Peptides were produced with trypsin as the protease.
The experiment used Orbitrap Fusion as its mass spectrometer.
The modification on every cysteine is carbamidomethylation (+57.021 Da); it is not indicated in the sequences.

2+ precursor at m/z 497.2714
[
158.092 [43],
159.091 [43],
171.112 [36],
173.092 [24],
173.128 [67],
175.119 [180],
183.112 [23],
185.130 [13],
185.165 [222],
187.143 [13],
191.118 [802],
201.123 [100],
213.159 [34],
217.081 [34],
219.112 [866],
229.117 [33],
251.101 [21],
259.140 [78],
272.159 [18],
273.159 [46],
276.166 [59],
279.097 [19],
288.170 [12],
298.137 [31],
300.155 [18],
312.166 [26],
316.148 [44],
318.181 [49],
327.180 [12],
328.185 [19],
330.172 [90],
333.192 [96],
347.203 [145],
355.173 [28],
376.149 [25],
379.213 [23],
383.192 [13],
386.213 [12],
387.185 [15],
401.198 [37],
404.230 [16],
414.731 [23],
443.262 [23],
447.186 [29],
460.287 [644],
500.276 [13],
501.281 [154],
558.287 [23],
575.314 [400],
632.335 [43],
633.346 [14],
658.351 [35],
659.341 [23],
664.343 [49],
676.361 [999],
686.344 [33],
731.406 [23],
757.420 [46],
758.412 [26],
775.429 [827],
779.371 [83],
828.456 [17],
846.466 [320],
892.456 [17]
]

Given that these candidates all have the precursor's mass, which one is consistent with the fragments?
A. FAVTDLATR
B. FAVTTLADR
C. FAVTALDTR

FAVTDLATR, option A. Match counts for b and y ions: 10 for A, 7 for B and 8 for C.

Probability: 0.99
Ion assignments:
158.092,y1-NH3
171.112,int AV
173.092,int AT
173.128,int VT-CO
175.119,y1
183.112,int VT-H2O
185.130,int LA
191.118,a2
201.123,int VT
217.081,int TD
219.112,b2
229.117,int DL
259.140,y2-NH3
272.159,int AVT
276.166,y2
298.137,int VTD-H2O
300.155,int DLA
316.148,int VTD
318.181,b3
347.203,y3
379.213,y7-H2O^2+
387.185,int AVTD
414.731,y8-H2O^2+
443.262,y4-NH3
460.287,y4
558.287,y5-NH3
575.314,y5
658.351,y6-H2O
659.341,y6-NH3
676.361,y6
757.420,y7-H2O
775.429,y7
828.456,y8-H2O
846.466,y8